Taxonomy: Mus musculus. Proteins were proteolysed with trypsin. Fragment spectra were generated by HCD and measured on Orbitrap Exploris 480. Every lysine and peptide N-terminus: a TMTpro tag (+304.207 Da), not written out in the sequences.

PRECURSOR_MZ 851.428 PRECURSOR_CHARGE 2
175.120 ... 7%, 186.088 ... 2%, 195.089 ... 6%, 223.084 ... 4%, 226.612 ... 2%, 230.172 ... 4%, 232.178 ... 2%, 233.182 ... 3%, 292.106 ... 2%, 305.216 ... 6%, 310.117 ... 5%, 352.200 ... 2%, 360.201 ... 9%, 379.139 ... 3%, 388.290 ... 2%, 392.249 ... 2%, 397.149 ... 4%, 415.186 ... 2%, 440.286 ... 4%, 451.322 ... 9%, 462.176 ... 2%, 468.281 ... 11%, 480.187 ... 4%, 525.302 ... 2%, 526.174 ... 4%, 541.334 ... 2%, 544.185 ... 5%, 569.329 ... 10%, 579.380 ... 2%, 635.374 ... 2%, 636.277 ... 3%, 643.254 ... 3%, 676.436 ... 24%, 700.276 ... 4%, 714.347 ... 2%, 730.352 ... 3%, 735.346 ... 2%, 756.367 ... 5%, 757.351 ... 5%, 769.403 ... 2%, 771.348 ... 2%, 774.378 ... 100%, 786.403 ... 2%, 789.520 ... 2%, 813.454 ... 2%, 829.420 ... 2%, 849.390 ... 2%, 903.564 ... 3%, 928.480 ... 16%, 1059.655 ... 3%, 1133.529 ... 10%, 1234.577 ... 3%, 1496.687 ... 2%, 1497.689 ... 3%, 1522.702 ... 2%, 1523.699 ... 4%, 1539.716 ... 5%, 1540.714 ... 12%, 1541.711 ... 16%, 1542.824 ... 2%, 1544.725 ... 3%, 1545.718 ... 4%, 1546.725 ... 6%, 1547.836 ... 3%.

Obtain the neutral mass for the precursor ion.
The m/z less the proton mass (1.00728), all multiplied by 2, is 1700.841 Da.

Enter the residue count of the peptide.
The peptide is 12 residues long.

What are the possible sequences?
YTPFDPTSEGQR [99%]

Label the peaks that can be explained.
[(175.12, "y1"), (186.09, "GQ internal"), (305.22, "whole tag"), (360.20, "y3"), (415.19, "PTSE internal"), (440.29, "a1"), (468.28, "b1"), (541.33, "a2"), (569.33, "b2"), (756.37, "y7-H2O"), (757.35, "y7-NH3"), (774.38, "y7"), (813.45, "b4"), (928.48, "b5"), (1133.53, "y10"), (1234.58, "y11")]